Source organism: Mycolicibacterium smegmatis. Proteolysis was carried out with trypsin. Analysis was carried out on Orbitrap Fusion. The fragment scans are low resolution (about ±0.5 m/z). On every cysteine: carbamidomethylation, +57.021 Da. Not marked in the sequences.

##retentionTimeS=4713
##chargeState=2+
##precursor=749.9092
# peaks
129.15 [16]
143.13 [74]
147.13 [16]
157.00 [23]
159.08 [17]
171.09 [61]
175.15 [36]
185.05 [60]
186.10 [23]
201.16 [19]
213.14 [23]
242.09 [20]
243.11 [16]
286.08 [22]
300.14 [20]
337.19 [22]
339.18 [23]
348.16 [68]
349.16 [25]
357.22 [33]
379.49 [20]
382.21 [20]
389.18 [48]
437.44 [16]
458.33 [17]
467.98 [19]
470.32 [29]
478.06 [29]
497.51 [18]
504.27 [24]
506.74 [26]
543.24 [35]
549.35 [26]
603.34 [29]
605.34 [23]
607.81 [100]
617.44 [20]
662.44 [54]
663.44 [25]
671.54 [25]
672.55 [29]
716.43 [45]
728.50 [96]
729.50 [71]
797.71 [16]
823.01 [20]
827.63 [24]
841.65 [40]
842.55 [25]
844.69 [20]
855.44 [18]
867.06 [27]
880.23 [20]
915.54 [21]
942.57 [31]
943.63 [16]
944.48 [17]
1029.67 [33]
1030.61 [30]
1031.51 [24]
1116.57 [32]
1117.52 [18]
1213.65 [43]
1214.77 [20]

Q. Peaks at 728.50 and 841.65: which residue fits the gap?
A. That is a gap of 113.15, so it matches leucine or isoleucine (L/I) (residue mass 113.08).

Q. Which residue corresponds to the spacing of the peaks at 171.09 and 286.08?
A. The observed gap, 114.99, agrees with the residue mass of aspartate (D), 115.03.

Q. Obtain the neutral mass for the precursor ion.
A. Computed: 1497.804 Da. Method: (m/z − 1.00728) × 2.

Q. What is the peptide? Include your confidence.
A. GLDPSSTLGPLINSK
Probability: 99%

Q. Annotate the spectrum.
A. [(147.13, "y(1)"), (348.16, "y(3)"), (671.54, "y(6)"), (728.50, "y(7)"), (841.65, "y(8)"), (942.57, "y(9)"), (1029.67, "y(10)"), (1116.57, "y(11)"), (1213.65, "y(12)"), (607.81, "y(12) 2+"), (171.09, "b(2)"), (286.08, "b(3)"), (470.32, "b(5)"), (129.15, "y(1)-H2O"), (143.13, "a(2)"), (842.55, "y(8) iso1"), (943.63, "y(9) iso1"), (1117.52, "y(11) iso1"), (1214.77, "y(12) iso1")]

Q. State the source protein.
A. Succinate semialdehyde dehydrogenase (MSMEI_5386, I7G7Z8), residues 321 to 335.

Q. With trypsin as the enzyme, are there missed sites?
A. There are none.

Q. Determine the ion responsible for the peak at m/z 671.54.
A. The peak at m/z 671.54 is assigned to y(6), which represents the last 6 residues (PLINSK), charge 1+.

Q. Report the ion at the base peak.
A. You are looking at y(12) 2+ at m/z 607.81, which corresponds to the last 12 residues (PSSTLGPLINSK), charge 2+.